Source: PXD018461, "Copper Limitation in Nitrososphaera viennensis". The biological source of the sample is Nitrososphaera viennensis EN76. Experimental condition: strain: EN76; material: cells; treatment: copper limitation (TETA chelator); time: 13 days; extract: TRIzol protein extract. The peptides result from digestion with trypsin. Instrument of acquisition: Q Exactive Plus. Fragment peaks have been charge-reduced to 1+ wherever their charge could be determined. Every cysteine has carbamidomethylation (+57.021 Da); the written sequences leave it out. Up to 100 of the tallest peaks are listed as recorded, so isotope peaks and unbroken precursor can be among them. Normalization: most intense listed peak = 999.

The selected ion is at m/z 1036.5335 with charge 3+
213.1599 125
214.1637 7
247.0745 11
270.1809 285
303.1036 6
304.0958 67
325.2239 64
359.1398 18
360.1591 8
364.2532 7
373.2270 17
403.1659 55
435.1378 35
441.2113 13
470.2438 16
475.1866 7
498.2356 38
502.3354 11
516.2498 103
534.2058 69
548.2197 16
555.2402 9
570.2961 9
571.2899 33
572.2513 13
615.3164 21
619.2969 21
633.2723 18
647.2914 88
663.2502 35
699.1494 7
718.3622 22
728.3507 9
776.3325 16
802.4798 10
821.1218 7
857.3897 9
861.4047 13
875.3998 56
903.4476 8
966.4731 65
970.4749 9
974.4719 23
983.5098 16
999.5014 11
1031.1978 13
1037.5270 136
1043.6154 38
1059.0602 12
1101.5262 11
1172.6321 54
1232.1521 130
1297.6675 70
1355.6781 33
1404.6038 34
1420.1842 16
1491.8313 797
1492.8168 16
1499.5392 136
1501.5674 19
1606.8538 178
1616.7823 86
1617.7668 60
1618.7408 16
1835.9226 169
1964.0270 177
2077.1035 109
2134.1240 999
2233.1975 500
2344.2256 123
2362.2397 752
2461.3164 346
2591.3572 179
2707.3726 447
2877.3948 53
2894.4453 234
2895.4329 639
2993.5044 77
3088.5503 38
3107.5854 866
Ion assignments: 213.1599 b2, 214.1637 b2 13C, 247.0745 int. MD, 270.1809 b3, 304.0958 int. GMD, 360.1591 int. MVE, 403.1659 int. VGMD, 435.1378 int. GMDM, 475.1866 int. DMVE, 498.2356 b5-H2O, 502.3354 y4, 516.2498 b5, 619.2969 a6, 647.2914 b6, 728.3507 b7-H2O, 802.4798 y7, 857.3897 b8-H2O, 875.3998 b8, 974.4719 b9, 1043.6154 y10, 1059.0602 y19-NH3++, 1491.8313 y13, 1606.8538 y14, 1616.7823 b15, 1835.9226 y16, 1964.0270 y17, 2077.1035 y18, 2134.1240 y19, 2233.1975 y20, 2344.2256 y21-H2O, 2362.2397 y21, 2461.3164 y22, 2707.3726 y24, 2895.4329 y26, 3107.5854 precursor
Candidate: LVGMDMVEVGLKNDDYREGALATQTLLR
Confidence: confident, 99%
PTMs: none
Molecular formula: C133H223N37O44S2
Calculated monoisotopic mass: 3106.5791 Da
Bonds covered: 16 of 27
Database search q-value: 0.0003
Species: Nitrososphaera viennensis
Order taken from the database: L1-V2, N13-D14, Y16-E18, G19-L21, A22-Q24, T25-R28